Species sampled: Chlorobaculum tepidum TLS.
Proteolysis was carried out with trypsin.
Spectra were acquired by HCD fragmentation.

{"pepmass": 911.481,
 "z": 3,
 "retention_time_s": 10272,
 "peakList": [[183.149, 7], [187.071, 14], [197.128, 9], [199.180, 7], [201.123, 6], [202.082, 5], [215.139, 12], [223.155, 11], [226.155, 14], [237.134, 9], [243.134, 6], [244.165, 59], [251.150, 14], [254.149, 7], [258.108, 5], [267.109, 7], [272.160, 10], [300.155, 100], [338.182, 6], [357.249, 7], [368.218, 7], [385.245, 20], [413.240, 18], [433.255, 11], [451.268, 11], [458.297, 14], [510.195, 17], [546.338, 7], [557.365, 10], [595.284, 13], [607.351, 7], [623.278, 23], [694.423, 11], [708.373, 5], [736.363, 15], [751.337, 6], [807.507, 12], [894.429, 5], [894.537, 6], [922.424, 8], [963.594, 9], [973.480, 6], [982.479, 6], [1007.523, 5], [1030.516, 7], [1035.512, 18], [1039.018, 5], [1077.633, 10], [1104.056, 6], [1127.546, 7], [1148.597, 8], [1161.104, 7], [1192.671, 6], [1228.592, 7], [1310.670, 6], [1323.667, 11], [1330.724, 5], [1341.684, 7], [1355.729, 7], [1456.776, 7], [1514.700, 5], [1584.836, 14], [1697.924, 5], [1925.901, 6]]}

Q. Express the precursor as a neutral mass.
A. Neutral mass: 2731.421 Da; formula: (m/z − 1.00728) × 3.

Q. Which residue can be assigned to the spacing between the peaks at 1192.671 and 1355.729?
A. They sit 163.058 apart, and that matches tyrosine (Y) (residue mass 163.063).

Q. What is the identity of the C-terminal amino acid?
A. It is lysine (K).

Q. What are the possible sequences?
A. IGEIIDQEHIGATYDNGVLHVTLPK
How sure: 99%

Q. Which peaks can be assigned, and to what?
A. int GE at 187.071, int TL-H2O at 197.128, int VT at 201.123, int TL at 215.139, int HI-CO at 223.155, y2-H2O+ at 226.155, int HV at 237.134, int EI at 243.134, y2+ at 244.165, int HI at 251.150, int QE at 258.108, int EH at 267.109, a3+ at 272.160, b3+ at 300.155, int HVT at 338.182, y3+ at 357.249, a4+ at 385.245, b4+ at 413.240, int LHVT at 451.268, y4+ at 458.297, int DQEH at 510.195, y5+ at 557.365, y6+ at 694.423, y7+ at 807.507, y9+ at 963.594, b9+ at 1035.512, y10+ at 1077.633, y20++ at 1104.056, b10+ at 1148.597, y11+ at 1192.671, y12+ at 1355.729, y13+ at 1456.776, y15+ at 1584.836, y16+ at 1697.924